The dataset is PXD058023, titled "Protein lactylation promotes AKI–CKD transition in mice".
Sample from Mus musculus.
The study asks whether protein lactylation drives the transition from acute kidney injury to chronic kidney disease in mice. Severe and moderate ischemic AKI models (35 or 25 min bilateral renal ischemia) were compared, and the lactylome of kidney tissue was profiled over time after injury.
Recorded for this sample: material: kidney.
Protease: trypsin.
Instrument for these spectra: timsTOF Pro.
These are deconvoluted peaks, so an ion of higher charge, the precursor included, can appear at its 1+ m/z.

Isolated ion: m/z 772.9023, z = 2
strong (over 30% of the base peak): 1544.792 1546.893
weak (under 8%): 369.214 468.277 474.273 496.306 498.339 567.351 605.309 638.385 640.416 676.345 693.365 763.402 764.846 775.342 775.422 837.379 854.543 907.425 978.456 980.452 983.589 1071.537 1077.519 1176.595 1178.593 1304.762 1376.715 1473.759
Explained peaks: 369.214 b(3), 468.277 b(4), 474.273 y(4), 567.351 b(5), 605.309 y(5), 638.385 b(6), 676.345 y(6), 907.425 y(8), 978.456 y(9), 1071.537 b(10), 1077.519 y(10), 1176.595 y(11), 1376.715 y(12), 1473.759 y(13), 1544.792 precursor
Possible peptides:
1. APK(+72.02)VVAAC(+57.02)AMPVMK, probability 75%
Measured neutral mass: 1543.790 Da